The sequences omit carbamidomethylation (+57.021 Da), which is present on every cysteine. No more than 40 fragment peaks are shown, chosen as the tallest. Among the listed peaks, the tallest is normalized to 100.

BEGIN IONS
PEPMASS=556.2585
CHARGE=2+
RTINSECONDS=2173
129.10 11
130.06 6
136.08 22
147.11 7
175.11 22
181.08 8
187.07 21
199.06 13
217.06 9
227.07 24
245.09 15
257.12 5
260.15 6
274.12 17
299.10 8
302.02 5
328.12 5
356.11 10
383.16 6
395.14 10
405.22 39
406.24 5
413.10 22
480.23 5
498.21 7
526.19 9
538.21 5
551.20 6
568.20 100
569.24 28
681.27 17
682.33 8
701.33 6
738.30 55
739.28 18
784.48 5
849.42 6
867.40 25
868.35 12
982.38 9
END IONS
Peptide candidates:
* EDEGLYMVR (99%)
Modifications: none; Molecular formula: C47H74N12O17S; Calculated monoisotopic mass: 1110.5016 Da; Share of listed intensity explained: 78%; Bonds covered: 8 of 8; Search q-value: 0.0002; From protein: Myomesin-3 (MYOM3, Q5VTT5); Residues: 338-346; Organism: Homo sapiens; Observed mass: 1110.502 Da; Order not fixed by the main ion series: none
Annotated peaks:
136.08	imm Y
175.11	y1
217.06	a2
227.07	b2-H2O
245.09	b2
257.12	y2-NH3
274.12	y2
356.11	b3-H2O
405.22	y3
406.24	y3 iso1
413.10	b4-H2O
526.19	b5-H2O
551.20	y4-NH3
568.20	y4
569.24	y4 iso1
681.27	y5
682.33	y5 iso1
738.30	y6
739.28	y6 iso1
849.42	y7-H2O
867.40	y7
868.35	y7 iso1
982.38	y8

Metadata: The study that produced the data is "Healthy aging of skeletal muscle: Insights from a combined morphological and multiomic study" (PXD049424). Derived from Homo sapiens. Conditions of this sample: material: skeletal muscle biopsy; clinical group: healthy (no neuromuscular disorder); extract: whole tissue protein lysate, tryptic digest. Enzyme: trypsin. Acquired on Orbitrap Fusion Lumos with HCD. Expect fragment mass errors of up to 0.5 m/z.